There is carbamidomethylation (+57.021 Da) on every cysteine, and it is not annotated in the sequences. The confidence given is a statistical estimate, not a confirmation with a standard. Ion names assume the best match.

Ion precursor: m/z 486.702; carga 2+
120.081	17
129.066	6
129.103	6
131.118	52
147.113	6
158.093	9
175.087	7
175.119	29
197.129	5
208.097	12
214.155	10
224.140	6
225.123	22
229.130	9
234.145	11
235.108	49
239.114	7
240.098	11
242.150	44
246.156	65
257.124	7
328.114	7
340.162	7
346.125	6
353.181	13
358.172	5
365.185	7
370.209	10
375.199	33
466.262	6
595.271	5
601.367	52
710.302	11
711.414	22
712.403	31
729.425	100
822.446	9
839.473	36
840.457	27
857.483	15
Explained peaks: 235.108 (a2), 120.081 (imm F), 234.145 (y2), 710.302 (y6), 365.185 (y3), 147.113 (y1), 129.103 (y1-H2O), 595.271 (y5)
Call: DFDTEMSK (confidence 90%)
Modifications: none
Chemical formula: C40H61N9O17S
Cleavages seen: 5 of 7
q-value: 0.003
Protein: Eukaryotic translation initiation factor 3 subunit C (LOC118274724, A0A2H1V5U3)
Protein positions: 148-155
Taxon: Spodoptera frugiperda
Neutral mass: 971.389 Da

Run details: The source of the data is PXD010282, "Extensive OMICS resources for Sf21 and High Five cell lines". Organisms in this study: Spodoptera frugiperda and Trichoplusia ni. Experimental condition: strain: Sf21; material: cells; extract: tryptic peptides, high pH reversed-phase prefractionated; method: MaxQuant Andromeda peak list, HCD FTMS. Digestion of the proteins employed trypsin. Note that fragments of known charge are reported as if singly charged.